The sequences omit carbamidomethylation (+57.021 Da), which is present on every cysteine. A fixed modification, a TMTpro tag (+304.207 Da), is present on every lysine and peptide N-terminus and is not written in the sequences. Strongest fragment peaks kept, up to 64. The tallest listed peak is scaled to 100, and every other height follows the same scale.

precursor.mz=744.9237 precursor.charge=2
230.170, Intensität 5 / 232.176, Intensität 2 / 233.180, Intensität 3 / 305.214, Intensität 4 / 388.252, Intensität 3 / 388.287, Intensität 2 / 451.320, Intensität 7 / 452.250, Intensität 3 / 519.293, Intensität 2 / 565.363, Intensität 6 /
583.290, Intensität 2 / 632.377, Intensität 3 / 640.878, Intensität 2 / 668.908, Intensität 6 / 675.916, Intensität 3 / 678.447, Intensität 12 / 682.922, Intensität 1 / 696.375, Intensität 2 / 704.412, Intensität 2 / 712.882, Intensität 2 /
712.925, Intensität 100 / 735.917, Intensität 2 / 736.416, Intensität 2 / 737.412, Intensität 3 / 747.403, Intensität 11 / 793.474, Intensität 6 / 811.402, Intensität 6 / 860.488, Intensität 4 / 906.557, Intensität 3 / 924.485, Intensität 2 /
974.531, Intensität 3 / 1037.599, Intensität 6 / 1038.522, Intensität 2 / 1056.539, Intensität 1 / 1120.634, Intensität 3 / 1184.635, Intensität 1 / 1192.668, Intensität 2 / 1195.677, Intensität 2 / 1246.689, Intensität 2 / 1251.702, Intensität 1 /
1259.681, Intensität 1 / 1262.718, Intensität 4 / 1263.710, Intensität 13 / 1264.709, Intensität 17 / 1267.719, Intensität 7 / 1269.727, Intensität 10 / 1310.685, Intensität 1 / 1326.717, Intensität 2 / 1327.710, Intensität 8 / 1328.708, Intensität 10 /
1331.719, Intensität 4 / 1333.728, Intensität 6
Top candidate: M[Oxidation]MLDLNK - very high
Mods: oxidation on M1 | Theoretical neutral mass: 1487.8337 Da | Share of listed intensity explained: 59% | Source protein: Trifunctional enzyme subunit beta, mitochondrial (Hadhb, Q99JY0) | Taxon: Mus musculus | Order taken from the database: none
Fragment matches: whole tag 305.21, y1 451.32, b1 452.25, b2-CH4SO 519.29, y2 565.36, b2 583.29, b3-CH4SO 632.38, y3 678.45, b3 696.38, precursor-CH4SO^2 712.93, precursor-H2O^2 735.92, precursor-NH3^2 736.42, b4-CH4SO 747.40, y4 793.47, b4 811.40, b5-CH4SO 860.49, y5 906.56, b5 924.49, b6-CH4SO 974.53, y6 1037.60, b6 1038.52

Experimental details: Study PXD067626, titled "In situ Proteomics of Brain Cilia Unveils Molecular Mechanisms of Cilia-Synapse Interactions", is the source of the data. The sample was prepared from Mus musculus. Sample details: extract: streptavidin-enriched biotinylated proteins; fraction: fraction 9. enzyme=trypsin. MS/MS fragmentation: HCD.